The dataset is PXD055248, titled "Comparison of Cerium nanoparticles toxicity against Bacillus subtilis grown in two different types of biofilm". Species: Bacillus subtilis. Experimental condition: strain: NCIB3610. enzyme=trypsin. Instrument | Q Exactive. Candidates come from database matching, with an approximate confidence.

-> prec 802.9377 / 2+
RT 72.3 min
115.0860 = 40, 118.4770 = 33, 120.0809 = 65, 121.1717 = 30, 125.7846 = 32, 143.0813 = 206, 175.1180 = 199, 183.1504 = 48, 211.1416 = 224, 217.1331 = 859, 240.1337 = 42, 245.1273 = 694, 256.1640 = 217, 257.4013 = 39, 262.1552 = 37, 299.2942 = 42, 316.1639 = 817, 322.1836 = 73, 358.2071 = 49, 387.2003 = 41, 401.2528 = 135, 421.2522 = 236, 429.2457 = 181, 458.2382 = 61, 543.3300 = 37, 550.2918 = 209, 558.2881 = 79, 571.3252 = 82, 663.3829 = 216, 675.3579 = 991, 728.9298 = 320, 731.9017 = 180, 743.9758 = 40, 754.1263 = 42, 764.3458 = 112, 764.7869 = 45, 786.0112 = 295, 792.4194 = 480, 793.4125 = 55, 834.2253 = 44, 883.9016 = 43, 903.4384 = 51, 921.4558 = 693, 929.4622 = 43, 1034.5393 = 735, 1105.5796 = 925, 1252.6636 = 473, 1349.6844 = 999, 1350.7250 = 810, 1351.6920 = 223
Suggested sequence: AALPFALEELEVFR
ID confidence: confident, 99%
Modifications: none
Calculated mass: 1603.8610 Da
Mass error: -0.1 ppm
Backbone bonds with an ion: 12 of 13
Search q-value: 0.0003
What each peak is:
115.0860 = 40 (a2+), 118.4770 = 33 (unassigned), 120.0809 = 65 (Imm-F), 121.1717 = 30 (unassigned), 125.7846 = 32 (unassigned), 143.0813 = 206 (b2+), 175.1180 = 199 (y1+), 183.1504 = 48 (unassigned), 211.1416 = 224 (internal LP), 217.1331 = 859 (internal PF-CO), 240.1337 = 42 (unassigned), 245.1273 = 694 (internal PF), 256.1640 = 217 (b3+), 257.4013 = 39 (unassigned), 262.1552 = 37 (unassigned), 299.2942 = 42 (unassigned), 316.1639 = 817 (internal PFA), 322.1836 = 73 (y2+), 358.2071 = 49 (internal LPF), 387.2003 = 41 (unassigned), 401.2528 = 135 (unassigned), 421.2522 = 236 (y3+), 429.2457 = 181 (internal ALPF), 458.2382 = 61 (unassigned), 543.3300 = 37 (unassigned), 550.2918 = 209 (y4+), 558.2881 = 79 (internal PFALE), 571.3252 = 82 (b6+), 663.3829 = 216 (y5+), 675.3579 = 991 (y11++), 728.9298 = 320 (unassigned), 731.9017 = 180 (y12++), 743.9758 = 40 (unassigned), 754.1263 = 42 (unassigned), 764.3458 = 112 (unassigned), 764.7869 = 45 (unassigned), 786.0112 = 295 (unassigned), 792.4194 = 480 (y6+), 793.4125 = 55 (unassigned), 834.2253 = 44 (unassigned), 883.9016 = 43 (unassigned), 903.4384 = 51 (y7-H2O+), 921.4558 = 693 (y7+), 929.4622 = 43 (unassigned), 1034.5393 = 735 (y8+), 1105.5796 = 925 (y9+), 1252.6636 = 473 (y10+), 1349.6844 = 999 (y11+), 1350.7250 = 810 (unassigned), 1351.6920 = 223 (unassigned)